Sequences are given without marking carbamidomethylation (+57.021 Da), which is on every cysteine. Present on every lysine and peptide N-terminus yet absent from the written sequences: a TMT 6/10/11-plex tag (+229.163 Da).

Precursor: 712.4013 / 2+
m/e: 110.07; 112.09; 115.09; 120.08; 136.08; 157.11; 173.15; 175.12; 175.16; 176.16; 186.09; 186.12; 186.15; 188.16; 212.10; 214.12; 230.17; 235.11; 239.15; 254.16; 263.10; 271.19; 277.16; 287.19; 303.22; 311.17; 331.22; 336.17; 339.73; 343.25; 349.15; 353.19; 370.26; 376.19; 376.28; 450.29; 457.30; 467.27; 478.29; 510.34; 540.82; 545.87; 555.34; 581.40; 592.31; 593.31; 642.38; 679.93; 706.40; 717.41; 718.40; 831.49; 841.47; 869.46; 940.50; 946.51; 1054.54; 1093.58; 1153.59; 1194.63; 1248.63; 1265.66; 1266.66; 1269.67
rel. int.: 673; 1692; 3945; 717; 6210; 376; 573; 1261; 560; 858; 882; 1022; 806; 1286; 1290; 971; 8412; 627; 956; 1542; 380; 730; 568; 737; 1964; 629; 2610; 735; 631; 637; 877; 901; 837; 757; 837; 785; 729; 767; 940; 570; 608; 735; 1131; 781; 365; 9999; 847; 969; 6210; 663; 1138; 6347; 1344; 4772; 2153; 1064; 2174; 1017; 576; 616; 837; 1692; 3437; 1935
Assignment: NLFNLDRFR
P(correct): 70%
Alternative assignments: other [30%]
Observed mass: 1422.788 Da
Fragment annotation:
112.09	Imm-R-NH3
120.08	Imm-F
157.11	y1-H2O
175.12	y1
230.17	whole tag
457.30	b2
478.29	y3
593.31	y4
706.40	y5
718.40	b4
831.49	b5
946.51	b6

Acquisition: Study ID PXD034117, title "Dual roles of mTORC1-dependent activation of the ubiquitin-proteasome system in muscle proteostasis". Sample from Mus musculus. Recorded for this sample: material: skeletal muscle. Proteolysis was carried out with trypsin. Run on Q Exactive HF.